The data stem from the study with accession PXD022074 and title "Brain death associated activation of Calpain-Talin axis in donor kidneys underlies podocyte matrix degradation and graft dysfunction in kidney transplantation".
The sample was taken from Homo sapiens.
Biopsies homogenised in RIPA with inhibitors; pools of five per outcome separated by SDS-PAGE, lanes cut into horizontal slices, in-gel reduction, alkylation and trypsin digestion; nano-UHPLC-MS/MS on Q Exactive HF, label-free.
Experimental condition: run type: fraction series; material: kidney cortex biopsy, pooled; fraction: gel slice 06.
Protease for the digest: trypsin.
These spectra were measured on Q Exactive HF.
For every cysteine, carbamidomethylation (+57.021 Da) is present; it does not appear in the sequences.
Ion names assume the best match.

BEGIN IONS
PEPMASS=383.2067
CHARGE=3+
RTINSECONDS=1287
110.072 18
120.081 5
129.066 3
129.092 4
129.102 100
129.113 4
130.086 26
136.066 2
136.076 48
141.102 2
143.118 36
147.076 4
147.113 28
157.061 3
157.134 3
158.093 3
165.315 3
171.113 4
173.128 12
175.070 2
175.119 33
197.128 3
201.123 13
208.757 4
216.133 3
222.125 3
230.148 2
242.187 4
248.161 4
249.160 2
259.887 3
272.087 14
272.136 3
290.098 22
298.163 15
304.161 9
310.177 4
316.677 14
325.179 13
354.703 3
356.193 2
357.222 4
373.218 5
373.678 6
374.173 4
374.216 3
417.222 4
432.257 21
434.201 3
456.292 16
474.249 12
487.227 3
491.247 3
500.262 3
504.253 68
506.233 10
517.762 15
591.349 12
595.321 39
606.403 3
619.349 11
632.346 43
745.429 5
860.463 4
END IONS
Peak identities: {"175.12": "y1", "417.22": "y3", "504.25": "y4", "632.35": "y5", "316.68": "y5(2+)", "745.43": "y6", "373.22": "y6(2+)", "860.46": "y7", "474.25": "y8(2+)", "517.76": "y9(2+)", "201.12": "b2", "158.09": "y1-17", "272.14": "y2-17", "487.23": "y4-17", "173.13": "a2", "272.09": "internal-SSD-18", "290.10": "internal-SSD", "129.11": "imm(R)"}
Interpretation: ISSDIKSQNR
Confidence: 99%
Modified residues: none
Monoisotopic mass: 1146.5993 Da
Explained intensity: 35%
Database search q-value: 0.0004
Organism: Homo sapiens